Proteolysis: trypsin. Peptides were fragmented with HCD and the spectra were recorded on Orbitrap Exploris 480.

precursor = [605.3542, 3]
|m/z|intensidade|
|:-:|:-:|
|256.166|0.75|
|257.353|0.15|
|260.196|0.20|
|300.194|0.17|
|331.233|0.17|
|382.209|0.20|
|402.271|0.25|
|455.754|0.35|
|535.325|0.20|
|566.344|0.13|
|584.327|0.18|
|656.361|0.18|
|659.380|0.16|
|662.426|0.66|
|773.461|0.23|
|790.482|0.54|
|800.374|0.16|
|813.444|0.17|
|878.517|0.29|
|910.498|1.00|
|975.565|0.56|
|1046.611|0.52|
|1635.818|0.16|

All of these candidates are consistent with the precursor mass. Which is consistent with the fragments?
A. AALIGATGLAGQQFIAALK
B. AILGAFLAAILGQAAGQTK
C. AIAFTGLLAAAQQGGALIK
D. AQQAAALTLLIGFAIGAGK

A (AALIGATGLAGQQFIAALK).

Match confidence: 99%
Identified fragments:
m/z 256.166: b3
m/z 260.196: y2
m/z 331.233: y3
m/z 402.271: y4
m/z 659.380: y13++
m/z 662.426: y6
m/z 773.461: y7-NH3
m/z 790.482: y7
m/z 878.517: b11-H2O
m/z 975.565: y9
m/z 1046.611: y10